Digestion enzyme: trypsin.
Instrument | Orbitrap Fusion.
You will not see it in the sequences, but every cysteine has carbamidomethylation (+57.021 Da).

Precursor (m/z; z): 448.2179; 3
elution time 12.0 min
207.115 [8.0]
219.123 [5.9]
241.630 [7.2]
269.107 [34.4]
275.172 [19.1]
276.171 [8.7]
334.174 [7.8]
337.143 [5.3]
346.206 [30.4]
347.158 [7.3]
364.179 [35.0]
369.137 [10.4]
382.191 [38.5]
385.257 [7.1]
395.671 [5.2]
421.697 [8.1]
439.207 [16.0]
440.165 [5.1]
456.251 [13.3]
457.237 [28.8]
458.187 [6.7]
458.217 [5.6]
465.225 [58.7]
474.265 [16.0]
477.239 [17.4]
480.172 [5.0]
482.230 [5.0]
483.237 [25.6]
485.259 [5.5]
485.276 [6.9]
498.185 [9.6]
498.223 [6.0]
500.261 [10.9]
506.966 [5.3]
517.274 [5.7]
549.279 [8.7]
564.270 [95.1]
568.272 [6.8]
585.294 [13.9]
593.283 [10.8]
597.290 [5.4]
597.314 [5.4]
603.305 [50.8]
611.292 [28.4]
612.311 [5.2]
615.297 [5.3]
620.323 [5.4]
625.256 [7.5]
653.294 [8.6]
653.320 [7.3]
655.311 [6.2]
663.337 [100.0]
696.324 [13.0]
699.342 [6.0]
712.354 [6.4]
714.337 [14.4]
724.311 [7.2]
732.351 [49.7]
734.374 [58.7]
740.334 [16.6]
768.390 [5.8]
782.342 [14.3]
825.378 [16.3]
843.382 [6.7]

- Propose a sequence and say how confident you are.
  HMLTQEEQAGAK, confident

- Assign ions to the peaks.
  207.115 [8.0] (unknown)
219.123 [5.9] (unknown)
241.630 [7.2] (unknown)
269.107 [34.4] (b2)
275.172 [19.1] (y3)
276.171 [8.7] (unknown)
334.174 [7.8] (unknown)
337.143 [5.3] (unknown)
346.206 [30.4] (y4)
347.158 [7.3] (unknown)
364.179 [35.0] (b3-H2O)
369.137 [10.4] (unknown)
382.191 [38.5] (b3)
385.257 [7.1] (unknown)
395.671 [5.2] (unknown)
421.697 [8.1] (y8-H2O(2+))
439.207 [16.0] (unknown)
440.165 [5.1] (unknown)
456.251 [13.3] (unknown)
457.237 [28.8] (y5-NH3)
458.187 [6.7] (int EEQA)
458.217 [5.6] (unknown)
465.225 [58.7] (b4-H2O)
474.265 [16.0] (y5)
477.239 [17.4] (unknown)
480.172 [5.0] (unknown)
482.230 [5.0] (unknown)
483.237 [25.6] (b4)
485.259 [5.5] (unknown)
485.276 [6.9] (unknown)
498.185 [9.6] (unknown)
498.223 [6.0] (unknown)
500.261 [10.9] (unknown)
506.966 [5.3] (unknown)
517.274 [5.7] (unknown)
549.279 [8.7] (unknown)
564.270 [95.1] (unknown)
568.272 [6.8] (unknown)
585.294 [13.9] (y6-H2O)
593.283 [10.8] (b5-H2O)
597.290 [5.4] (unknown)
597.314 [5.4] (unknown)
603.305 [50.8] (y6)
611.292 [28.4] (b5)
612.311 [5.2] (unknown)
615.297 [5.3] (unknown)
620.323 [5.4] (unknown)
625.256 [7.5] (unknown)
653.294 [8.6] (unknown)
653.320 [7.3] (unknown)
655.311 [6.2] (unknown)
663.337 [100.0] (unknown)
696.324 [13.0] (unknown)
699.342 [6.0] (unknown)
712.354 [6.4] (unknown)
714.337 [14.4] (y7-H2O)
724.311 [7.2] (unknown)
732.351 [49.7] (y7)
734.374 [58.7] (unknown)
740.334 [16.6] (b6)
768.390 [5.8] (unknown)
782.342 [14.3] (unknown)
825.378 [16.3] (unknown)
843.382 [6.7] (y8-NH3)